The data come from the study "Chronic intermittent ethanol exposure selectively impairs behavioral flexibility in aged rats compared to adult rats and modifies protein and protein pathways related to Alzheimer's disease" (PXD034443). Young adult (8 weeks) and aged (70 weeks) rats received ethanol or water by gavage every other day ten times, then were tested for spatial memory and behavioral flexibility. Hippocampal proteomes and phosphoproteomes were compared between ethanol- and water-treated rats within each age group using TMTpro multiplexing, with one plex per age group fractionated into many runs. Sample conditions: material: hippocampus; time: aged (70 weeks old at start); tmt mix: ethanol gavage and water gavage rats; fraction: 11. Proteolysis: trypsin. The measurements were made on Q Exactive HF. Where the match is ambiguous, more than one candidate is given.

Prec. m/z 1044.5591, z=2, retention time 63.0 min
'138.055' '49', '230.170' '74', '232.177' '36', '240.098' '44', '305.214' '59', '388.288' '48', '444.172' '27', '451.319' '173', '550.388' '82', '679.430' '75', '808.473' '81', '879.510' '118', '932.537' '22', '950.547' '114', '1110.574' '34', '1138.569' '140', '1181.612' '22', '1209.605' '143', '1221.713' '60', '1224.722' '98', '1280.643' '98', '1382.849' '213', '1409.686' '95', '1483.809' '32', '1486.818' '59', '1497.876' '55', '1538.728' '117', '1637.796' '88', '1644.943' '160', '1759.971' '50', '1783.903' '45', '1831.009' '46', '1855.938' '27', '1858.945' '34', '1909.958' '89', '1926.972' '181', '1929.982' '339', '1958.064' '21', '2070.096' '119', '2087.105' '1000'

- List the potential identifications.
  (ac)-SQADFDK(tmtpro)AAEEVK(tmtpro) (99%)

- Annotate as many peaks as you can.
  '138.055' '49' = n/a, '230.170' '74' = n/a, '232.177' '36' = n/a, '240.098' '44' = b(2)-H2O, '305.214' '59' = tag ion, '388.288' '48' = n/a, '444.172' '27' = b(4), '451.319' '173' = y(1), '550.388' '82' = y(2), '679.430' '75' = y(3), '808.473' '81' = y(4), '879.510' '118' = y(5), '932.537' '22' = y(6)-H2O, '950.547' '114' = y(6), '1110.574' '34' = a(7), '1138.569' '140' = b(7), '1181.612' '22' = a(8), '1209.605' '143' = b(8), '1221.713' '60' = n/a, '1224.722' '98' = n/a, '1280.643' '98' = b(9), '1382.849' '213' = y(7), '1409.686' '95' = b(10), '1483.809' '32' = n/a, '1486.818' '59' = n/a, '1497.876' '55' = y(8), '1538.728' '117' = b(11), '1637.796' '88' = b(12), '1644.943' '160' = y(9), '1759.971' '50' = y(10), '1783.903' '45' = n/a, '1831.009' '46' = y(11), '1855.938' '27' = n/a, '1858.945' '34' = n/a, '1909.958' '89' = n/a, '1926.972' '181' = n/a, '1929.982' '339' = n/a, '1958.064' '21' = n/a, '2070.096' '119' = n/a, '2087.105' '1000' = n/a